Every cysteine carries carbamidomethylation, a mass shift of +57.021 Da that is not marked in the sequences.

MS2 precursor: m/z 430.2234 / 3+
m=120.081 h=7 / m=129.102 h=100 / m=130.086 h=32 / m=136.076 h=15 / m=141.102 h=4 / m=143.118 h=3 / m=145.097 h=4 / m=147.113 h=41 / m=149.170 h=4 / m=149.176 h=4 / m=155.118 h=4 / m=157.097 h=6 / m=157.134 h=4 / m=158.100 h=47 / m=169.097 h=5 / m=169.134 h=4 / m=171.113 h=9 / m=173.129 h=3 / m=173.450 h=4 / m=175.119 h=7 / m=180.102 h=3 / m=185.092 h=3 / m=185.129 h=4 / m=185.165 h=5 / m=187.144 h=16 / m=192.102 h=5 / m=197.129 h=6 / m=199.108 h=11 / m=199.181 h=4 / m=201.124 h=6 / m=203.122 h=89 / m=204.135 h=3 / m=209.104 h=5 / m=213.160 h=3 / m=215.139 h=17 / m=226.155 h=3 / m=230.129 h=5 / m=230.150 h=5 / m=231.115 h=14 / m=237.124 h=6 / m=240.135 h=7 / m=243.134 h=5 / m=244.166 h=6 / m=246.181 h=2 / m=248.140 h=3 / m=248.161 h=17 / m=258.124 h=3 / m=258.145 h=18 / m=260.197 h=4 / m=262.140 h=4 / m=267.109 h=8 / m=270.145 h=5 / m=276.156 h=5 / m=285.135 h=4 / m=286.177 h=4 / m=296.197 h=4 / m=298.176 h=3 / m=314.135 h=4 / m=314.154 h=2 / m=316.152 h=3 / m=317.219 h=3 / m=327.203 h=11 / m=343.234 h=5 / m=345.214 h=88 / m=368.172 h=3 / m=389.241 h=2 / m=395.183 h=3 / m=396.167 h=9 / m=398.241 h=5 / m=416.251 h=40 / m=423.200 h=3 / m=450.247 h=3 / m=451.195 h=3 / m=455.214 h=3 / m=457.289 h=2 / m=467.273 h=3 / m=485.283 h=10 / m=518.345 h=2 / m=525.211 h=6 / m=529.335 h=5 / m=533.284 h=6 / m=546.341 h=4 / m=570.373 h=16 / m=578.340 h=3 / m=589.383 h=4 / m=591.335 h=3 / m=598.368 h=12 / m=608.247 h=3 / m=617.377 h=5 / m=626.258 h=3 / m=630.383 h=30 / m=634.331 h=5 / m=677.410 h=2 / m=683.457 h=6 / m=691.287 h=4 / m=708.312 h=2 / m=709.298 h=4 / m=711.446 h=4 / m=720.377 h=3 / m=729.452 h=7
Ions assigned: 147.113 (y1 +K), 276.156 (y2 +E), 389.241 (y3 +I), 591.335 (y5 +TT), 720.377 (y6 +E), 157.097 (b2 +GV), 130.086 (y1-17), 258.145 (y2-18), 129.102 (a2), 120.081 (immonium F)
Candidate sequences:
1. GVQFHETTIEK (prob. 98%)
Calculated monoisotopic mass: 1287.6459 Da | Precursor error: +1.9 ppm | Share of listed intensity explained: 23% | Backbone bonds with an ion: 6 of 10 | From protein: Ribosome biogenesis GTPase YqeH (yqeH, D5RCM8) | Order not shown by the fragments: G1-V2, Q3-H5
Probably mixed in: MVTIAPTK, charge 2, m/z 430.75; its peaks: 231.115 (b2), 248.161 (y2), 345.214 (y3), 416.251 (y4), 529.335 (y5), 630.383 (y6), 729.452 (y7)

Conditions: Species: Fusobacterium nucleatum subsp. nucleatum ATCC 23726. Sample details: strain: ATCC 23726; material: cells; genome: NZ_CP028109.1. For digestion, trypsin was used. Fragment spectra were generated by HCD and measured on Orbitrap Fusion.